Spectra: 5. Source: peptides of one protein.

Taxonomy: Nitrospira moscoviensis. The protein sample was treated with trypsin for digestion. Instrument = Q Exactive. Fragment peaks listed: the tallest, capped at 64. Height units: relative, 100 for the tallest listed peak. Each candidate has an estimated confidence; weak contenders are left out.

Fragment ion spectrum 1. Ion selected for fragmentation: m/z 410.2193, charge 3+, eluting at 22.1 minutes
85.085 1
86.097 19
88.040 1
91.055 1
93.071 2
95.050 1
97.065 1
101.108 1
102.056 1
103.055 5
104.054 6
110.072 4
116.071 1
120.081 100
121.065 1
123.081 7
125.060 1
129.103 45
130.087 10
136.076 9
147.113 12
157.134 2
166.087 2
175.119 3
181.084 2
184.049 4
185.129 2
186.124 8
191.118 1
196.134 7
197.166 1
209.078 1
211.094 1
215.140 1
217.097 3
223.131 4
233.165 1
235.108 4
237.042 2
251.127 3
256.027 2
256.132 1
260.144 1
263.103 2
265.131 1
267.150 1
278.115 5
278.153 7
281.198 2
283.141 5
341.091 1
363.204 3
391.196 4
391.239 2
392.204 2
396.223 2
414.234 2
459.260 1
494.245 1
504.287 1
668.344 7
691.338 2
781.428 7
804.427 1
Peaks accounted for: y(1) 147.113 | y(2) 278.153 | y(3) 391.239 | y(6) 668.344 | y(7) 781.428 | b(2) 263.103 | y(1)-18 129.103 | y(1)-17 130.087 | y(2)-18 260.144 | a(2) 235.108 | int GK 186.124 | int GGY 278.115 | int LGGY 391.196 | int DGKL 414.234 | Imm-L/I 86.097 | Imm-D 88.040 | Imm-K 101.108 | Imm-M 104.054 | Imm-F 120.081 | Imm-Y 136.076
Proposed peptides:
1. FDGKLGGYLMK: 99%

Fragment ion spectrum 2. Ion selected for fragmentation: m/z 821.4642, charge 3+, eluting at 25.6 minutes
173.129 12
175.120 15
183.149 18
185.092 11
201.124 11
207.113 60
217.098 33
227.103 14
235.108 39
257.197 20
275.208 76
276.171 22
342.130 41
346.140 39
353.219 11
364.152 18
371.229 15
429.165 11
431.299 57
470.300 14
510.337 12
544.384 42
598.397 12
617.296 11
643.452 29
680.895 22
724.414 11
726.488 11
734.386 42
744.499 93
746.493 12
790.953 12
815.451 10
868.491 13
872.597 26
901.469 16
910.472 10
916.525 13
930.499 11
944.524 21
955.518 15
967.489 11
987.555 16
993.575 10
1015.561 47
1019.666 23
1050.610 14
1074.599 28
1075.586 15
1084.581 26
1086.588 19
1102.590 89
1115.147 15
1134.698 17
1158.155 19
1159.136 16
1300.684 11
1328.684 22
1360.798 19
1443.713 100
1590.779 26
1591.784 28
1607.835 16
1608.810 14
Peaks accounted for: y(2) 275.208 | y(4) 431.299 | y(5) 544.384 | y(6) 643.452 | y(7) 744.499 | y(8) 872.597 | y(9) 1019.666 | y(9)(2+) 510.337 | y(10) 1134.698 | y(12) 1360.798 | y(12)(2+) 680.895 | y(13)(2+) 724.414 | y(18)(2+) 993.575 | y(21)(2+) 1158.155 | b(2) 235.108 | b(3) 364.152 | b(6) 734.386 | b(8) 944.524 | b(9) 1015.561 | b(10) 1102.590 | b(12) 1328.684 | b(13) 1443.713 | b(14) 1590.779 | b(16)(2+) 910.472 | y(2)-18 257.197 | y(7)-18 726.488 | b(2)-18 217.098 | b(3)-18 346.140 | b(10)-18 1084.581 | b(16)-18(2+) 901.469 | a(2) 207.113 | a(8) 916.525 | a(10) 1074.599 | precursor-18(3+) 815.451 | int TV-28 173.129 | int SP 185.092 | int TV 201.124 | int PE 227.103 | int FK 276.171 | int PED 342.130 | int TVIG 371.229 | int SPED 429.165 | int PEDFK 617.296 | b(14) isotope 1591.784
Proposed peptides:
1. FSELTRPIASPEDFKTVIGVKK: 99%

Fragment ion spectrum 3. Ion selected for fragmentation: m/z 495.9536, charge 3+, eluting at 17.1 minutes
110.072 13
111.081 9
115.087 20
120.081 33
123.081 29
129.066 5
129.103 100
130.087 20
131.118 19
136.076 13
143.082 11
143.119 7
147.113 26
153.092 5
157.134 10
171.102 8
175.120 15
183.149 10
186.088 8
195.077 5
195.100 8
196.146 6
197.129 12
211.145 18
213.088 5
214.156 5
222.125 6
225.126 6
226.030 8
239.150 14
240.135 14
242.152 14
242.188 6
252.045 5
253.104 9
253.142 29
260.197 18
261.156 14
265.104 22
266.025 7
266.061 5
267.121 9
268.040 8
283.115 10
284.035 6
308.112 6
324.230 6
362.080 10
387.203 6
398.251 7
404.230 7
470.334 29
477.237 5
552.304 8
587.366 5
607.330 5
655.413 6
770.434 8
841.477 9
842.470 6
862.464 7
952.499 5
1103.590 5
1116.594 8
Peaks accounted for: y(1) 147.113 | y(2) 260.197 | y(4) 470.334 | y(6) 655.413 | y(7) 770.434 | y(8) 841.477 | b(2) 242.152 | y(1)-18 129.103 | y(1)-17 130.087 | y(2)-18 242.188 | b(2)-17 225.126 | a(2) 214.156 | int PLL 324.230 | int QKF 404.230 | Imm-F 120.081
Proposed peptides:
1. IQKFQADGQPLLK: 99%

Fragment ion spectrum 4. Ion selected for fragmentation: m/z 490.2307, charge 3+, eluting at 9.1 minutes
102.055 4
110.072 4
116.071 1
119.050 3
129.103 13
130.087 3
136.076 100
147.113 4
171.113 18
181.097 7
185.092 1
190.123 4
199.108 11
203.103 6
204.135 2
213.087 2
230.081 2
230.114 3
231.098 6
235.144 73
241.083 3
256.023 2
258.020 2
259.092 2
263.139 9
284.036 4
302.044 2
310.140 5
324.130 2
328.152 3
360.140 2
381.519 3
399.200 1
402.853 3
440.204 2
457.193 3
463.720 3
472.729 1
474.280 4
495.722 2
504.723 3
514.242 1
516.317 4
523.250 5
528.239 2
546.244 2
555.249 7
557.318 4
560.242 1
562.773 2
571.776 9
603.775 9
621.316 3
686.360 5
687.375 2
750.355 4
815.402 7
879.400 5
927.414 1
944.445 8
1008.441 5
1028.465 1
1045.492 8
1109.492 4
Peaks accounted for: y(1) 147.113 | y(2) 204.135 | y(4) 474.280 | y(5) 621.316 | y(6) 750.355 | y(7) 879.400 | y(7)(2+) 440.204 | y(8) 1008.441 | y(8)(2+) 504.723 | y(9) 1109.492 | y(9)(2+) 555.249 | y(10)(2+) 603.775 | y(10)(3+) 402.853 | b(2) 263.139 | y(1)-18 129.103 | y(1)-17 130.087 | y(5)-64 557.318 | y(6)-64 686.360 | y(7)-64 815.402 | y(8)-64 944.445 | y(8)-64(2+) 472.729 | y(8)-18(2+) 495.722 | y(9)-64 1045.492 | y(9)-64(2+) 523.250 | y(9)-18(2+) 546.244 | y(10)-64(2+) 571.776 | a(2) 235.144 | int PT-28 171.113 | int PT-18 181.097 | int PT 199.108 | int TE-28 203.103 | int TE-18 213.087 | int TE 231.098 | int EE-18 241.083 | int EE 259.092 | int PTE-18 310.140 | int PTE 328.152 | int TEE 360.140 | int PTEE 457.193 | Imm-E 102.055 | Imm-Y 136.076
Proposed peptides:
1. YVPTEEEM(+15.99)NRGK: 99%

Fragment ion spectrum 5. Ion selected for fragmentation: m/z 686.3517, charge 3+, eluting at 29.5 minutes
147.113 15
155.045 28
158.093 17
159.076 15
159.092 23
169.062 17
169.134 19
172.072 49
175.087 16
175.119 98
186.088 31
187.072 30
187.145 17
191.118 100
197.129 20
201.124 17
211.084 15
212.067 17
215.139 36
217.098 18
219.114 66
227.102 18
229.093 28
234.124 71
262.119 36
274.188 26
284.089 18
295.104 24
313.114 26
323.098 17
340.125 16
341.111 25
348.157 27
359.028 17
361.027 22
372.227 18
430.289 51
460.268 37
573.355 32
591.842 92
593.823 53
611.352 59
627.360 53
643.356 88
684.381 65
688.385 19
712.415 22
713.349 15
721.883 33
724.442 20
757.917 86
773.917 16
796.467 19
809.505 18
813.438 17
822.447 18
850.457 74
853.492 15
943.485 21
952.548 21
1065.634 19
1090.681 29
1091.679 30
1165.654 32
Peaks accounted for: y(1) 175.119 | y(2) 274.188 | y(3) 430.289 | y(10)(2+) 591.842 | y(11)(2+) 627.360 | y(12)(2+) 684.381 | y(13)(2+) 757.917 | y(15)(2+) 850.457 | y(17)(2+) 943.485 | b(2) 172.072 | b(3) 229.093 | y(1)-17 158.093 | y(6)-17 712.415 | y(10)-17 1165.654 | y(14)-17(2+) 813.438 | b(2)-17 155.045 | b(3)-18 211.084 | b(3)-17 212.067 | b(4)-18 340.125 | b(4)-17 341.111 | int GE-28 159.076 | int GE-18 169.062 | int GQ 186.088 | int GE 187.072 | int FN-28 234.124 | int FN 262.119 | Imm-W 159.092
Proposed peptides:
1. GNGEGQFNAPWGIAIDRVR: 99%

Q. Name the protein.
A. Putative NHL repeat protein (NITMOv2_1342, A0A0K2G9Z7).

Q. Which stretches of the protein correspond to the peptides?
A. FSELTRPIASPEDFKTVIGVKK (82-103), IQKFQADGQPLLK (293-305), YVPTEEEMNRGK (437-448), FDGKLGGYLMK (755-765), GNGEGQFNAPWGIAIDRVR (770-788).

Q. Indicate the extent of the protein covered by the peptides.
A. That is 77 of 989 residues, so 8%.